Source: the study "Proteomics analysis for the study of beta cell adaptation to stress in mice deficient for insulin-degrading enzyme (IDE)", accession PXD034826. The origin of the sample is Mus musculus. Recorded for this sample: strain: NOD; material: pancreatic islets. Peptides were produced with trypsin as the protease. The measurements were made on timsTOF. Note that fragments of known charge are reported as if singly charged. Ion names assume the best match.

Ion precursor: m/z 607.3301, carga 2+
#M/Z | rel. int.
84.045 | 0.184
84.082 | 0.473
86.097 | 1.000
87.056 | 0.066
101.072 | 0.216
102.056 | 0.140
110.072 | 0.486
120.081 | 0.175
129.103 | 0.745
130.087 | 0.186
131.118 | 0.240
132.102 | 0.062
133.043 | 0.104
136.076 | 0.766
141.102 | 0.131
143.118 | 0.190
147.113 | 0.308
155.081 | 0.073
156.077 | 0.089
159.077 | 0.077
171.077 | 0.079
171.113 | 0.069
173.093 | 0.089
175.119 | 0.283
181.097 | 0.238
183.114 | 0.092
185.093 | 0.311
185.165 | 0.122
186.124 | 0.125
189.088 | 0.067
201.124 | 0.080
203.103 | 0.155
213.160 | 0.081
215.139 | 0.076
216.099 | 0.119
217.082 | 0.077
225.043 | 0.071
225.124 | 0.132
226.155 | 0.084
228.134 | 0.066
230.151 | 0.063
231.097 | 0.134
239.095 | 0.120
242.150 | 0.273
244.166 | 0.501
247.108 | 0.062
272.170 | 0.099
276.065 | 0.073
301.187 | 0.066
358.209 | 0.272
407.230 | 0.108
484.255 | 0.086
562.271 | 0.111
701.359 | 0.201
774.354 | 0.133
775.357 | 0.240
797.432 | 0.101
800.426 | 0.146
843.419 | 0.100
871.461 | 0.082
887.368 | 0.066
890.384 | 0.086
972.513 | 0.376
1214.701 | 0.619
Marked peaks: [(147.113, "y1 +K"), (358.209, "y3 +PN"), (701.359, "y6 +SQQ"), (800.426, "y7 +V"), (871.461, "y8 +A"), (972.513, "y9 +T"), (242.150, "b2 +LQ"), (129.103, "y1-18"), (130.087, "y1-17"), (225.124, "b2-17"), (84.045, "Q-17 immonium"), (84.082, "K-17 immonium"), (86.097, "L/I immonium"), (87.056, "N immonium"), (101.072, "Q immonium")]
Leading candidate: LQTAVSQQPNK [85%] / LQTAVSQQNPK [10%]
Formula: C51H88N16O18
Error: -0.5 ppm
Share of listed intensity explained: 38%
Cleavages seen: 6 of 10
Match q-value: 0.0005
Protein: Kinectin (Ktn1, Q61595)
Organism: Mus musculus